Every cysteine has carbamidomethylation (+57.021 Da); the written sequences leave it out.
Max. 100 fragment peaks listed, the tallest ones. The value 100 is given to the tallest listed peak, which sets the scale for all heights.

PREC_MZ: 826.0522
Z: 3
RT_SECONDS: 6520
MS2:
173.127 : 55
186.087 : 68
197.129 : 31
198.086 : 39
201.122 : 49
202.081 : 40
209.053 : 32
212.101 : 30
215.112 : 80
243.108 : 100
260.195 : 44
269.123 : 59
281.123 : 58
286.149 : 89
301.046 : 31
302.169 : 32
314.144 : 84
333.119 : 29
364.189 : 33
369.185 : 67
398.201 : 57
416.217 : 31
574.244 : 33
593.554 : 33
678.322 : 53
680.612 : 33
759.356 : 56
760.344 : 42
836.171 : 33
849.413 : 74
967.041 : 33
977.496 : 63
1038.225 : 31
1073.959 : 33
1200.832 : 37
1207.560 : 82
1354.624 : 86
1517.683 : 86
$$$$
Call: AGGGAMNSLTVYFDDKTNMDQLK - high
PTMs: none
Calculated mass: 2475.1410 Da
Error: -2.5 ppm
Intensity explained: 47%
Cleavages seen: 9 of 22
Source protein: Uncharacterized protein (NITMOv2_1768, A0A0K2GB67)
Protein's organism: Nitrospira moscoviensis
Observed mass: 2475.135 Da
Residues the ladder does not order: A1-G3, M6-V11, T17-Q21, L22-K23
Marked peaks: b3 at 186.087, a4 at 215.112, b4 at 243.108, y2 at 260.195, a5 at 286.149, internal SLT at 302.169, b5 at 314.144, internal MNS at 333.119, y7 at 849.413, y8 at 977.496, y10 at 1207.560, y11 at 1354.624, y12 at 1517.683

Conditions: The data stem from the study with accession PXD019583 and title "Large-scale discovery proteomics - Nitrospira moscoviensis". organism=Nitrospira moscoviensis. Experimental condition: run type: fraction series; strain: M-1; genome: NZ_CP011801.1; material: cells; medium: NOB mineral salts medium with nitrite; setting: membrane bioreactor, steady state; extract: soluble protein fraction, high pH reversed-phase fractionated; fraction: high pH fraction 6. Proteins were digested with trypsin. Data acquired on Q Exactive.